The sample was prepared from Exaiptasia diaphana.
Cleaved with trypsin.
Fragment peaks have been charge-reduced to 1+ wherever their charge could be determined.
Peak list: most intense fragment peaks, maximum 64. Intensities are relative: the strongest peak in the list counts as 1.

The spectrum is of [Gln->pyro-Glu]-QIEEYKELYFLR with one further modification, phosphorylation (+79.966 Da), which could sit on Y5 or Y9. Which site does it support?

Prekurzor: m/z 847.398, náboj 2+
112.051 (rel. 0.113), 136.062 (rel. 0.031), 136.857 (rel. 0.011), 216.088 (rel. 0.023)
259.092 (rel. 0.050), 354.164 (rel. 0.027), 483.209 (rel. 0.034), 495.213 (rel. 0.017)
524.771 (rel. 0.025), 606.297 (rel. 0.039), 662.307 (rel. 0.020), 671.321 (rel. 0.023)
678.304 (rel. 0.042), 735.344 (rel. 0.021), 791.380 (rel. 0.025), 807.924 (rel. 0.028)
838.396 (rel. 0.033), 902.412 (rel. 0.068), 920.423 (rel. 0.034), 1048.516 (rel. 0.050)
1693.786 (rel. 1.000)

The modified residue is Y9: [Gln->pyro-Glu]-QIEEYKELY[Phospho]FLR. y4 at 678.304, y6 at 920.423 and y7 at 1048.516 will fit Y9 but will not fit Y5.

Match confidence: 0.99
Marked peaks: b3 354.164, b4 483.209, y7++ 524.771, y8++ 606.297, y9-NH3++ 662.307, y4 678.304, y10++ 735.344, y5 791.380, precursor-H2O++ 838.396, y6-H2O 902.412, y6 920.423, y7 1048.516, precursor 1693.786